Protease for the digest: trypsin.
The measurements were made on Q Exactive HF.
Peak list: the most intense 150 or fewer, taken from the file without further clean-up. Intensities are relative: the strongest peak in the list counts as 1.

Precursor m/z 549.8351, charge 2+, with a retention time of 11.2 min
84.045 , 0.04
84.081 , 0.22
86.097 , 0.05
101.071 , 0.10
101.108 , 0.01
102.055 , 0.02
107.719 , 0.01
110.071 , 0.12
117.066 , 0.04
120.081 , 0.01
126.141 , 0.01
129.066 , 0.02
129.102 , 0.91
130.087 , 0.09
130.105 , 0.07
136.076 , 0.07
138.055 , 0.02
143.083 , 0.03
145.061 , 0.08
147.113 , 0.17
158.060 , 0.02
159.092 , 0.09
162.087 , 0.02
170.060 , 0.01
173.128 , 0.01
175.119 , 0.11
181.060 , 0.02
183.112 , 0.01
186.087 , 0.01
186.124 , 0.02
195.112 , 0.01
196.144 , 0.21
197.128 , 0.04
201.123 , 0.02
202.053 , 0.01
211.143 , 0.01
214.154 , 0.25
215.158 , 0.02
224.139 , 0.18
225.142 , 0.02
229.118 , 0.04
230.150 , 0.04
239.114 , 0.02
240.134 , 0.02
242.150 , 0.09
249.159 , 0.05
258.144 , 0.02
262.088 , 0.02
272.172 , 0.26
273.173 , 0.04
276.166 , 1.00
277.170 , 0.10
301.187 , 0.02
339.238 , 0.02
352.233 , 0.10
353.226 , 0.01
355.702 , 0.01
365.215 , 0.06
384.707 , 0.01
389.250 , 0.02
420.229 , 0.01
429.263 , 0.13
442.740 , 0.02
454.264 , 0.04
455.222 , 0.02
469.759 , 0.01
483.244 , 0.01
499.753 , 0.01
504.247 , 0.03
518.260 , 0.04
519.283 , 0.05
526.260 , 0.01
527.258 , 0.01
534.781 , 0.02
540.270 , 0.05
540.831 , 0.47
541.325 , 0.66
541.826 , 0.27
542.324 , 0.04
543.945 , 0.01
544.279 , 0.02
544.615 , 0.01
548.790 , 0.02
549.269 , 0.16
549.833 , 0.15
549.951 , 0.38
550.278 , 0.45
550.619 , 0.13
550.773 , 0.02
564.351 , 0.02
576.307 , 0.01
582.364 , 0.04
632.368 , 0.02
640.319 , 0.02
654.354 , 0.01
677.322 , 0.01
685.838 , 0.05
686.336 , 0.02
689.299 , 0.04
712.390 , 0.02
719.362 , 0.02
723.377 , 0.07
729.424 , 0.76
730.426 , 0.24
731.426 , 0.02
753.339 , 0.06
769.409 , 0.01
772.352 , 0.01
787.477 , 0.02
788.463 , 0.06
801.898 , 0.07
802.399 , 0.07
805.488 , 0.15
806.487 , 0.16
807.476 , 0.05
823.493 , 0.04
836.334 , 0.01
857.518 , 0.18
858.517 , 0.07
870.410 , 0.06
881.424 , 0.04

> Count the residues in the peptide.
Residues: 9.

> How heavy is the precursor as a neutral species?
A neutral mass of 1097.656 Da follows from (m/z − 1.00728) × 2.

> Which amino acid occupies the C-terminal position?
R, that is, arginine.

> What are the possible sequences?
QIKPIKDTR
Estimated confidence: 99%

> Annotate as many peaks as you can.
175.12 y(1)+, 276.17 y(2)+, 519.28 y(4)+, 632.37 y(5)+, 729.42 y(6)+, 365.22 y(6)++, 857.52 y(7)+, 429.26 y(7)++, 242.15 b(2)+, 823.49 b(7)+, 712.39 y(6)-NH3+, 224.14 b(2)-H2O+, 352.23 b(3)-H2O+, 805.49 b(7)-H2O+, 454.26 b(8)-NH3++, 101.07 a(1)+, 214.15 a(2)+, 540.83 precursor-H2O++, 541.33 precursor-NH3++, 549.83 precursor++, 211.14 internal PI, 339.24 internal IKP, 84.05 imm Q-NH3, 84.08 imm K-NH3, 86.10 imm L/I, 101.11 imm K, 215.16 a(2)+ M+1, 225.14 b(2)-H2O+ M+1, 277.17 y(2)+ M+1, 541.83 precursor-NH3++ M+1, 542.32 precursor-NH3++ M+2, 730.43 y(6)+ M+1, 731.43 y(6)+ M+2, 806.49 b(7)-H2O+ M+1, 858.52 y(7)+ M+1

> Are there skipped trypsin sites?
1: after K6.

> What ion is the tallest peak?
The annotation at m/z 276.166 is y(2)+, which stands for the last 2 residues (TR), charge 1+.